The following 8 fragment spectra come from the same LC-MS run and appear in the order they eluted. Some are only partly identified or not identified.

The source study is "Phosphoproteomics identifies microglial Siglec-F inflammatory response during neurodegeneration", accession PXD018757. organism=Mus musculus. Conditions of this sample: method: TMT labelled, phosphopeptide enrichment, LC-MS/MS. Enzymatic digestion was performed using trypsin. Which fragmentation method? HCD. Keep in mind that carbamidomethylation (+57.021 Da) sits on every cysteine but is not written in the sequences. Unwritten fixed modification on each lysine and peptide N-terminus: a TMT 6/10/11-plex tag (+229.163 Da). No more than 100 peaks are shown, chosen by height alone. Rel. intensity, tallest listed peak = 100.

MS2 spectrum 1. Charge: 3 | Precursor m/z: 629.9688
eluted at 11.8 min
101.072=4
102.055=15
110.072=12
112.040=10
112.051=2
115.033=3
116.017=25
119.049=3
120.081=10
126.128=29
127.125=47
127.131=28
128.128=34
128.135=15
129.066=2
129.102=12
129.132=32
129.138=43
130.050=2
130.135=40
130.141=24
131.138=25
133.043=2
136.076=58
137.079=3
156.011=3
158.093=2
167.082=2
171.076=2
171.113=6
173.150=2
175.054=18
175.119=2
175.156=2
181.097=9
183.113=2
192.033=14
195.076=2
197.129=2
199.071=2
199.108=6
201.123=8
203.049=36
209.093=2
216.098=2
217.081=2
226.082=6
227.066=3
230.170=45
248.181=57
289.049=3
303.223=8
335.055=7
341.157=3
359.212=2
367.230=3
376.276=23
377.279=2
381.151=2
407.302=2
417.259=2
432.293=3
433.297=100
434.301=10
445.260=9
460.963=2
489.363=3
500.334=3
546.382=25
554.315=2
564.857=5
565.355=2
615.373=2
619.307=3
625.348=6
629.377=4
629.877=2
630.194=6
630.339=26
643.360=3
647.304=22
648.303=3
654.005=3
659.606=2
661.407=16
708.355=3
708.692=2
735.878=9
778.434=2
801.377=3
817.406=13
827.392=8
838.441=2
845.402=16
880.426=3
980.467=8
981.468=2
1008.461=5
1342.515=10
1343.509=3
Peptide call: GRSSLY(+79.97)SS(+79.97)DIGK, about even; alternatively GRSSLY(+79.97)S(+79.97)SDIGK, less likely; alternatively GRSS(+79.97)LY(+79.97)SSDIGK, less likely
These differ only in where the modification sits.
Fragment assignments (first sequence):
126.128  tag reporter
127.125  tag reporter
127.131  tag reporter
128.128  tag reporter
128.135  tag reporter
129.132  tag reporter
129.138  tag reporter
130.135  tag reporter
130.141  tag reporter
131.138  tag reporter
136.076  immonium Y
137.079  immonium Y M+1
230.170  cleaved tag
376.276  y_1
377.279  y_1 M+1
433.297  y_2
434.301  y_2 M+1
546.382  y_3
661.407  y_4

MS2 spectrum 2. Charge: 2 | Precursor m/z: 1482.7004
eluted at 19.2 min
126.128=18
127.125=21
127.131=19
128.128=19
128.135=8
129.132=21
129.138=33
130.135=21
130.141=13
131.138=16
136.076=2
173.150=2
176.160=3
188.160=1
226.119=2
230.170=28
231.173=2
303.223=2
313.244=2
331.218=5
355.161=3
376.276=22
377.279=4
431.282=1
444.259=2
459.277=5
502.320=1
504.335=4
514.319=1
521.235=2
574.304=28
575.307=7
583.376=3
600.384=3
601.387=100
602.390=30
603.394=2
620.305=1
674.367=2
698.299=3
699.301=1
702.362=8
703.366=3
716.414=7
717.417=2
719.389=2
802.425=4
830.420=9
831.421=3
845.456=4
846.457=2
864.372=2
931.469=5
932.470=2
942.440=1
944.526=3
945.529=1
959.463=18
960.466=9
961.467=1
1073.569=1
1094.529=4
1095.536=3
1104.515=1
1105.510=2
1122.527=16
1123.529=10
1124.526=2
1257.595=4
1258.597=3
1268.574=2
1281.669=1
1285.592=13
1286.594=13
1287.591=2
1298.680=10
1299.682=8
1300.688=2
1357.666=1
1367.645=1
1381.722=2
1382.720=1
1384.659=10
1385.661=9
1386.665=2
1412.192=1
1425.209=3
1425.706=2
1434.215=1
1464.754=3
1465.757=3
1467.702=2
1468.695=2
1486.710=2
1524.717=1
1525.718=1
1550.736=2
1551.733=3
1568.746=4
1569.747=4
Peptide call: TQDQQEYYVTT(+79.97)PGAEVEDPQK, almost certain
Fragment assignments:
126.128  tag reporter
127.125  tag reporter
127.131  tag reporter
128.128  tag reporter
128.135  tag reporter
129.132  tag reporter
129.138  tag reporter
130.135  tag reporter
130.141  tag reporter
131.138  tag reporter
136.076  immonium Y
226.119  int PQ
230.170  cleaved tag
231.173  cleaved tag M+1
303.223  a_1
331.218  b_1
355.161  int PGAE
376.276  y_1
377.279  y_1 M+1
431.282  a_2
459.277  b_2
504.335  y_2
574.304  b_3
575.307  b_3 M+1
583.376  y_3-H2O
601.387  y_3
602.390  y_3 M+1
603.394  y_3 M+2
674.367  a_4
702.362  b_4
703.366  b_4 M+1
716.414  y_4
717.417  y_4 M+1
802.425  a_5
830.420  b_5
831.421  b_5 M+1
845.456  y_5
846.457  y_5 M+1
931.469  a_6
932.470  a_6 M+1
942.440  b_6-NH3
944.526  y_6
945.529  y_6 M+1
959.463  b_6
960.466  b_6 M+1
961.467  b_6 M+2
1073.569  y_7
1094.529  a_7
1095.536  a_7 M+1
1104.515  b_7-H2O
1105.510  b_7-NH3
1122.527  b_7
1123.529  b_7 M+1
1124.526  b_7 M+2
1257.595  a_8
1258.597  a_8 M+1
1268.574  b_8-NH3
1285.592  b_8
1286.594  b_8 M+1
1287.591  b_8 M+2
1298.680  y_10
1299.682  y_10 M+1
1300.688  y_10 M+2
1381.722  y_11-H3PO4
1382.720  y_11-H3PO4 M+1
1384.659  b_9
1385.661  b_9 M+1
1386.665  b_9 M+2
1467.702  b_10-H2O
1468.695  b_10-H2O M+1
1568.746  b_11-H3PO4
1569.747  b_11-H3PO4 M+1

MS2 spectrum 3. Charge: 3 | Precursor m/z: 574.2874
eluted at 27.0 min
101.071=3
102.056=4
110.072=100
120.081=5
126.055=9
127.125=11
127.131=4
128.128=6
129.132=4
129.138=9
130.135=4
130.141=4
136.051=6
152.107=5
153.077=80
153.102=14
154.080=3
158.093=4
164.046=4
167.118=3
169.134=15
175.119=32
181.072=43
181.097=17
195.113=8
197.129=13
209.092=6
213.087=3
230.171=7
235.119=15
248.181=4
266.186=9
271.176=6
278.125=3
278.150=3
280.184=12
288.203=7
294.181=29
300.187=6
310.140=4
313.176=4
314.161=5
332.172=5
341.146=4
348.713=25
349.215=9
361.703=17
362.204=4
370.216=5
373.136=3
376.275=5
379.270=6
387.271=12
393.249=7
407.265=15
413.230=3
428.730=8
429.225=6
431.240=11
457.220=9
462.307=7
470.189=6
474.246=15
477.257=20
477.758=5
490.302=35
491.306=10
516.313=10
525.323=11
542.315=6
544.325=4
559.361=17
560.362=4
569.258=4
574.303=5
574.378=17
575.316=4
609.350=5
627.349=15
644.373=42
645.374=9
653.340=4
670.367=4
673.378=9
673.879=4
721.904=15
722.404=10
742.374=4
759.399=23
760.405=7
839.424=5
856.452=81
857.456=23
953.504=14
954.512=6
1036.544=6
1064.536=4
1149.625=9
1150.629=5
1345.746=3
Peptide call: unknown

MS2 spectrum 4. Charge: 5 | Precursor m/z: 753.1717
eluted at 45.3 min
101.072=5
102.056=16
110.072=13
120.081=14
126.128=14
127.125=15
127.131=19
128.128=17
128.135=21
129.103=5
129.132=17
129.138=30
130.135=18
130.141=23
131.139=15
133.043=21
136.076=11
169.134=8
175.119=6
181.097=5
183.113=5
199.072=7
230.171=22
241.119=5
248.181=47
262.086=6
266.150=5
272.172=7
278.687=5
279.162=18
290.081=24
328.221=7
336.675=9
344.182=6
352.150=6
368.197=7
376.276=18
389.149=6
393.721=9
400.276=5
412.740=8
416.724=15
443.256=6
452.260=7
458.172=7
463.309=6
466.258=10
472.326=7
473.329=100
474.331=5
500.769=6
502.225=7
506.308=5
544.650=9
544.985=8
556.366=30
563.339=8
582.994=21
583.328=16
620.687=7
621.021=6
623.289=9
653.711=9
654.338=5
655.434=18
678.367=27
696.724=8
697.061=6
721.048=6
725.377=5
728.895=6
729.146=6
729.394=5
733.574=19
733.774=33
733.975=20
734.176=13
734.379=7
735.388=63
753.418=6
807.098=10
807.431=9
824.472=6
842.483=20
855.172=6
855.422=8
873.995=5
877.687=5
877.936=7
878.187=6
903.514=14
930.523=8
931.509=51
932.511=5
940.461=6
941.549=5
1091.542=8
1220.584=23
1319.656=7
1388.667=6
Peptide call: no reliable match

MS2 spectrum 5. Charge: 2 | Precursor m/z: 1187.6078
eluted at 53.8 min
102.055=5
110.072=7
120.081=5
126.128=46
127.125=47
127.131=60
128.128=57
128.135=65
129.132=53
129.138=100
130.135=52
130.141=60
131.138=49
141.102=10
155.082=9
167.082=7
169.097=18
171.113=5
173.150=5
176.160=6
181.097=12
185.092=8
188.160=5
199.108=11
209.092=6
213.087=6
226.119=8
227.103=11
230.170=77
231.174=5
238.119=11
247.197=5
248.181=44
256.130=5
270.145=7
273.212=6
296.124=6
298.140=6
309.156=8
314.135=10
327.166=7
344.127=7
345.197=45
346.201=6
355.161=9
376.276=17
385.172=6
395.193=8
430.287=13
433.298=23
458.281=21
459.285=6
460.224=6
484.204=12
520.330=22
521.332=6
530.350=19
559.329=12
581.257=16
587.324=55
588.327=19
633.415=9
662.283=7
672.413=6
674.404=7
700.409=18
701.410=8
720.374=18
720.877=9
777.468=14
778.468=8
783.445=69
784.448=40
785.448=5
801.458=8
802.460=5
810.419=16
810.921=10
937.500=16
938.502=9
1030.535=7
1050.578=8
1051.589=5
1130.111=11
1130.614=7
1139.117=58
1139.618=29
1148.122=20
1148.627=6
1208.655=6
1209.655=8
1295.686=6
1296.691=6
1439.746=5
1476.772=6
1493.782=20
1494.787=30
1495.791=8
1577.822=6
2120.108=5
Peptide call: DLELT(+79.97)PTSGTLCGSLSGK, highly likely; alternatively DLELTPT(+79.97)SGTLCGSLSGK, less likely
These differ only in where the modification sits.
Fragment assignments (first sequence):
102.055  immonium E
126.128  tag reporter
127.125  tag reporter
127.131  tag reporter
128.128  tag reporter
128.135  tag reporter
129.132  tag reporter
129.138  tag reporter
130.135  tag reporter
130.141  tag reporter
131.138  tag reporter
230.170  cleaved tag
231.174  cleaved tag M+1
345.197  b_1
346.201  b_1 M+1
376.276  y_1
430.287  a_2
433.298  y_2
458.281  b_2
459.285  b_2 M+1
520.330  y_3
521.332  y_3 M+1
559.329  a_3
587.324  b_3
588.327  b_3 M+1
633.415  y_4
672.413  a_4
700.409  b_4
701.410  b_4 M+1
777.468  y_6
778.468  y_6 M+1
783.445  b_5-H3PO4
784.448  b_5-H3PO4 M+1
785.448  b_5-H3PO4 M+2
937.500  y_7
938.502  y_7 M+1
1050.578  y_8
1051.589  y_8 M+1
1208.655  y_10
1209.655  y_10 M+1
1295.686  y_11
1296.691  y_11 M+1
1493.782  y_13
1494.787  y_13 M+1
1495.791  y_13 M+2

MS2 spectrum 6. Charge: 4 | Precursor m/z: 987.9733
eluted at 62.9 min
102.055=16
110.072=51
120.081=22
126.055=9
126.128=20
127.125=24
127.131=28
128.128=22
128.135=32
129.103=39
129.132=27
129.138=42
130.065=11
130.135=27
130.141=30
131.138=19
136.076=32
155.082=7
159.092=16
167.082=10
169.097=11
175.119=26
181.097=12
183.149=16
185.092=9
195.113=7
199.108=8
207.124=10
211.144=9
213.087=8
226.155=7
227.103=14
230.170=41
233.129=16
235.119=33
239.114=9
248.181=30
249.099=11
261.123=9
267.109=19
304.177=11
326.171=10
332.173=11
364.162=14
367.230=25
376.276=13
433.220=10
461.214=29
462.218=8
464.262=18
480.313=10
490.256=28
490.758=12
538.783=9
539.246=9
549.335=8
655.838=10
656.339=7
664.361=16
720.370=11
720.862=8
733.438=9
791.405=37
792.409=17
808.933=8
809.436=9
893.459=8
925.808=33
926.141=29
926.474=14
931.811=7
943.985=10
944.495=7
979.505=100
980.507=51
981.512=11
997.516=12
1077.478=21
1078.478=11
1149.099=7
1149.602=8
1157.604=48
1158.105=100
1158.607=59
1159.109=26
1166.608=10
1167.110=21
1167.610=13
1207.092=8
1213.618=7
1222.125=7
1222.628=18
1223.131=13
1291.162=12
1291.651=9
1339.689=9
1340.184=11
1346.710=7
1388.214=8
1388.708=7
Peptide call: HLS(+79.97)DSLDPPHEPLFAGPDRNPYLLS(+79.97)PTEAFAR, about even; alternatively HLSDS(+79.97)LDPPHEPLFAGPDRNPYLLS(+79.97)PTEAFAR, less likely
These differ only in where the modification sits.
Fragment assignments (first sequence):
102.055  immonium E
110.072  immonium H
120.081  immonium F
126.128  tag reporter
127.125  tag reporter
127.131  tag reporter
128.128  tag reporter
128.135  tag reporter
129.132  tag reporter
129.138  tag reporter
130.135  tag reporter
130.141  tag reporter
131.138  tag reporter
136.076  immonium Y
175.119  y_1
230.170  cleaved tag
326.171  int LDP
332.173  int PPH
364.162  int PHE
367.230  b_1
461.214  int PPHE
462.218  int PPHE M+1
464.262  y_4
480.313  b_2
490.256  b_7-H3PO4++
490.758  b_7-H3PO4++ M+1
538.783  b_8-H3PO4++
539.246  b_7++
549.335  b_3-H3PO4
655.838  b_10-H3PO4++
656.339  b_10-H3PO4++ M+1
664.361  b_4-H3PO4
791.405  y_7
792.409  y_7 M+1
808.933  y_14-H3PO4++
809.436  y_14-H3PO4++ M+1
979.505  b_7-H3PO4
980.507  b_7-H3PO4 M+1
981.512  b_7-H3PO4 M+2
1077.478  b_7
1078.478  b_7 M+1
1157.604  y_21-H3PO4++
1158.105  y_21-H3PO4++ M+1
1158.607  y_21-H3PO4++ M+2
1159.109  y_21-H3PO4++ M+3
1222.125  y_22-H3PO4++
1222.628  y_22-H3PO4++ M+1
1223.131  y_22-H3PO4++ M+2
1346.710  y_12-H3PO4

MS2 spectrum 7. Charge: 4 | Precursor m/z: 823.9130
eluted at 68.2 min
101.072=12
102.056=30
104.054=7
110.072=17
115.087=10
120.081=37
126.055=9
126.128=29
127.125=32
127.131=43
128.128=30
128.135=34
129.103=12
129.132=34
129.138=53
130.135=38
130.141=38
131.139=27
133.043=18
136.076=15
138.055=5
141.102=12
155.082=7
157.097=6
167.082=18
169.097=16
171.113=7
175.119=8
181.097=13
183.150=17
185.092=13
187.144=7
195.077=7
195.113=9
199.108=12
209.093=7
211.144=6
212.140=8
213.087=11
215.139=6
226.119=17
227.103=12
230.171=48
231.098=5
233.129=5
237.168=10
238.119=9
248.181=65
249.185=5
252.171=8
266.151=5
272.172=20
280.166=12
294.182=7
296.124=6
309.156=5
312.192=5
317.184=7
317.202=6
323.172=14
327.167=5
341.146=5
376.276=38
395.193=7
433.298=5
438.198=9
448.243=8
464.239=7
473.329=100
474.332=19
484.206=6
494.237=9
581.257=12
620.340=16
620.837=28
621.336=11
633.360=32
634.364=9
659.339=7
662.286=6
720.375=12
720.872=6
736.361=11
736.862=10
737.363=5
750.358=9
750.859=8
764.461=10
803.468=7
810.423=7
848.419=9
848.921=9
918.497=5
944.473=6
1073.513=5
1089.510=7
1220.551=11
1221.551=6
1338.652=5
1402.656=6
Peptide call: SMPNLGDEM(+15.99)LS(+79.97)PITLEPPQNGLCPK, almost certain
Fragment assignments:
101.072  immonium Q
102.056  immonium E
104.054  immonium M
126.128  tag reporter
127.125  tag reporter
127.131  tag reporter
128.128  tag reporter
128.135  tag reporter
129.132  tag reporter
129.138  tag reporter
130.135  tag reporter
130.141  tag reporter
131.139  tag reporter
133.043  immonium C(cam)
230.171  cleaved tag
237.168  y_2++
294.182  int PIT-H2O
312.192  int PIT
317.184  y_3++
317.202  b_1
323.172  int PPQ
376.276  y_1
448.243  b_2
473.329  y_2
474.332  y_2 M+1
494.237  int PPQNG
620.340  y_9++
633.360  y_3
634.364  y_3 M+1
659.339  b_4
803.468  y_5
944.473  b_7
1073.513  b_8
1220.551  b_9
1221.551  b_9 M+1
1402.656  b_11-H3PO4

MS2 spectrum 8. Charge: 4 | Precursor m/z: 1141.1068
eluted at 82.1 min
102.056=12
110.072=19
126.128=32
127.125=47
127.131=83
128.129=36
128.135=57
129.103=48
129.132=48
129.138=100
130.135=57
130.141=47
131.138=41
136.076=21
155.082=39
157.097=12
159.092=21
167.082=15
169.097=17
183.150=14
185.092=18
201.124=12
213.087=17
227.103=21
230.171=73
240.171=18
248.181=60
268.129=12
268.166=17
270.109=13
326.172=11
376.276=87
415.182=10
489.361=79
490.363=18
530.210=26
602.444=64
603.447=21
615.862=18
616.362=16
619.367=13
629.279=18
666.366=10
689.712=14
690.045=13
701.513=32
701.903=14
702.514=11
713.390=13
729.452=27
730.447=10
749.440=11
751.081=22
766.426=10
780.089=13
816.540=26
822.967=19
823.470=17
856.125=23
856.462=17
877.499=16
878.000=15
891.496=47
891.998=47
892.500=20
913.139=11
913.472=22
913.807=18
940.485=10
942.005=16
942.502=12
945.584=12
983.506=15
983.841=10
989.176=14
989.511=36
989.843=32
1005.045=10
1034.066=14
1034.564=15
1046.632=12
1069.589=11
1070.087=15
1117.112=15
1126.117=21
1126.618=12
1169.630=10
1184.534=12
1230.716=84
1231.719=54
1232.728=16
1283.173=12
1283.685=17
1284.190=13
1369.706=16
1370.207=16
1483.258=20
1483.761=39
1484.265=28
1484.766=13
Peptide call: no confident match